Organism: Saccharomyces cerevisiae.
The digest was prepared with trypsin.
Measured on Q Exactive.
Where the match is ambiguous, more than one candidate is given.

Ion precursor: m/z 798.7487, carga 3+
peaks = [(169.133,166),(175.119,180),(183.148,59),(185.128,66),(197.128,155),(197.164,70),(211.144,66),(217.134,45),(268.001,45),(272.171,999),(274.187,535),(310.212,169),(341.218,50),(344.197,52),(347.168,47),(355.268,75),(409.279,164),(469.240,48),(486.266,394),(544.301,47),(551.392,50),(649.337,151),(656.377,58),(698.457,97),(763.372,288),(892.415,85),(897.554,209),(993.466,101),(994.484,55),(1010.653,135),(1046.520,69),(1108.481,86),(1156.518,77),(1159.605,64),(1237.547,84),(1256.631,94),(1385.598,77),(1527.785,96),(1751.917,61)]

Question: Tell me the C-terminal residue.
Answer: R = arginine.

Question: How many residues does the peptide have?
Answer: A total of 20 residues.

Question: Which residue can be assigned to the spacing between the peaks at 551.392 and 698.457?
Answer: The gap comes to 147.065. The residue that fits is phenylalanine (F), residue mass 147.068.

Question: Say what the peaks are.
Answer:
b_3-H2O++: 169.133
y_1: 175.119
int. LP-CO: 183.148
int. PV: 197.128
int. LP: 211.144
y_2: 274.187
int. LPV: 310.212
b_6-NH3++: 341.218
int. PVF: 344.197
int. FAQ: 347.168
b_3: 355.268
y_4-NH3: 469.240
y_4: 486.266
b_5: 551.392
y_5: 649.337
int. PVFAQL: 656.377
b_6: 698.457
y_6: 763.372
y_7: 892.415
b_8: 897.554
y_8: 993.466
b_9: 1010.653
y_9: 1108.481
y_10: 1237.547

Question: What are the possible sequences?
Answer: KILPVFAQLFEDTENYPDVR
Certainty: high
Lower-ranked matches: nothing close

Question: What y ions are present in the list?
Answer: y1, y2, y4, y5, y6, y7, y8, y9 and y10.